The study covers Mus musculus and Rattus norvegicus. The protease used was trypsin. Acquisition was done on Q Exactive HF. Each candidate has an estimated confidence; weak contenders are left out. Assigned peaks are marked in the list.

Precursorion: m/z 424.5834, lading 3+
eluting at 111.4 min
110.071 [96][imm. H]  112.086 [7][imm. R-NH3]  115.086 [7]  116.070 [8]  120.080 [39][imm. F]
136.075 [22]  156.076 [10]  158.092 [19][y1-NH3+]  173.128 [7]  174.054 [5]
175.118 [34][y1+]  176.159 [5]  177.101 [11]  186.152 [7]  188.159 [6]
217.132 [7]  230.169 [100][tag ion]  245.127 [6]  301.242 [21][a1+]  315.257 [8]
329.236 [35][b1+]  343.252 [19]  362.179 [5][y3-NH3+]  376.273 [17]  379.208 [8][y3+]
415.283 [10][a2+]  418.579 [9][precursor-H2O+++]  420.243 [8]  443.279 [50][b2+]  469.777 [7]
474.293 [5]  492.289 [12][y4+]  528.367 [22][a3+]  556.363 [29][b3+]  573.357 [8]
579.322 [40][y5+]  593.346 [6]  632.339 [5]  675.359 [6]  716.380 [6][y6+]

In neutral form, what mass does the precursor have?
Neutral mass: 1270.728 Da; formula: (m/z − 1.00728) × 3.

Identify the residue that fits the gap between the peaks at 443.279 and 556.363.
With a residue mass of 113.084, leucine or isoleucine (L/I) matches the gap of 113.084.

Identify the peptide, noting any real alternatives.
1. (tmt)-VNIHSIGFR: secure, 99%

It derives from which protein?
Galectin-8 (Lgals8, Q9JL15, Mus musculus), residues 143 to 151; the same sequence is also encoded elsewhere (other genes: 1).

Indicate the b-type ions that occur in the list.
b1, b2 and b3.